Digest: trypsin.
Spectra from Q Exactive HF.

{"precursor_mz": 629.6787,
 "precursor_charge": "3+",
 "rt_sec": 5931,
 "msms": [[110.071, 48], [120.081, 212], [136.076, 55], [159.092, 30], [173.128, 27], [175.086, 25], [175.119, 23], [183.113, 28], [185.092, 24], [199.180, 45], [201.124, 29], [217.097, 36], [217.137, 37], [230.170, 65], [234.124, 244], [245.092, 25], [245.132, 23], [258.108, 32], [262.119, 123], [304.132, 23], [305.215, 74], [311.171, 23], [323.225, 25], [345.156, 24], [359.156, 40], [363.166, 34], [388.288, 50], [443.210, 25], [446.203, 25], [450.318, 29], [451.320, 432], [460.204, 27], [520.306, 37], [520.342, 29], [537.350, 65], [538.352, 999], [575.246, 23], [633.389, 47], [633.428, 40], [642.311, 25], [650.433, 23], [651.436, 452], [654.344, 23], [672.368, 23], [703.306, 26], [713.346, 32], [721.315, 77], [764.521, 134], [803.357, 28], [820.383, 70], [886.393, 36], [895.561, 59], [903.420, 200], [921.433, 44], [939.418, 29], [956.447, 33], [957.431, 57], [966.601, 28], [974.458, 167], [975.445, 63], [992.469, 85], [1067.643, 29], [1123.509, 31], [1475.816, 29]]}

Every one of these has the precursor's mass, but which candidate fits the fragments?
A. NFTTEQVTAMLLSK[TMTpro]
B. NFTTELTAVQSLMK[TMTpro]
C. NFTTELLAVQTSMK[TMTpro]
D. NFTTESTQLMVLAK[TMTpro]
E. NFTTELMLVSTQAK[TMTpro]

Final answer: A, NFTTEQVTAMLLSK[TMTpro]. Number of matched b and y ions: 14 for A, 3 for B, 3 for C, 3 for D and 3 for E.

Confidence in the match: 99%
Annotated peaks:
y1: 451.320
y2: 538.352
y3: 651.436
y4: 764.521
y5: 895.561
y6: 966.601
y7: 1067.643
b2: 262.119
b3: 363.166
b6: 721.315
b7: 820.383
b8: 921.433
b9: 992.469
b10: 1123.509
y2-18: 520.342
y3-18: 633.428
b2-17: 245.092
b3-18: 345.156
b4-18: 446.203
b5-18: 575.246
b6-18: 703.306
b7-17: 803.357
b8-18: 903.420
b9-18: 974.458
b9-17: 975.445
a2: 234.124
internal VT-28: 173.128
internal VT-18: 183.113
internal VT: 201.124
internal ML-28: 217.137
internal ML: 245.132
internal EQ: 258.108
internal TAM: 304.132
internal TEQ: 359.156
internal TTEQ: 460.204
imm(F): 120.081
whole tag: 305.215